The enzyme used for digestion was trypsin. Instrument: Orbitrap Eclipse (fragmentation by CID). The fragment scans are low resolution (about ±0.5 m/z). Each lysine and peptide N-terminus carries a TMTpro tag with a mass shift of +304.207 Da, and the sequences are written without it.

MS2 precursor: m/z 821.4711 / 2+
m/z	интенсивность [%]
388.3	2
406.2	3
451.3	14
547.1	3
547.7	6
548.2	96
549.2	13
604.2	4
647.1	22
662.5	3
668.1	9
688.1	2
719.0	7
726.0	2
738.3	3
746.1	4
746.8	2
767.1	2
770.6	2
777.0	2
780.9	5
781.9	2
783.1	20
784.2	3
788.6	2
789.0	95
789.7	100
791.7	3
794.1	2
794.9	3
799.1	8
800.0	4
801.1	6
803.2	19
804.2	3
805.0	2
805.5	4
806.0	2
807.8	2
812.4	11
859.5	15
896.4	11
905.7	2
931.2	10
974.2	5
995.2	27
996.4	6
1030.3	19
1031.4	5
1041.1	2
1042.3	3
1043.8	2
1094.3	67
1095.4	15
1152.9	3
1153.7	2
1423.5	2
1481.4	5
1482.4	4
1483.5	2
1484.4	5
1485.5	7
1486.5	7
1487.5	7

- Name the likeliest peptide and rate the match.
  1. TM(+15.99)DDLVVPK, probability 99%

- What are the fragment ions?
  - 451.3: y1
- 548.2: y2
- 647.1: y3
- 859.5: y5
- 406.2: b1
- 668.1: b3
- 783.1: b4
- 896.4: b5
- 995.2: b6
- 1094.3: b7
- 812.4: p-H2O^2+
- 549.2: y2 iso1
- 784.2: b4 iso1
- 996.4: b6 iso1
- 1095.4: b7 iso1

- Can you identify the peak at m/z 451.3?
  The peak at m/z 451.3 is the ion y1, which here means the last residue (K), charge 1+.

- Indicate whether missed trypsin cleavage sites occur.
  The peptide contains none.

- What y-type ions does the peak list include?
  y1, y2, y3 and y5.

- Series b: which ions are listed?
  b1, b3, b4, b5, b6 and b7.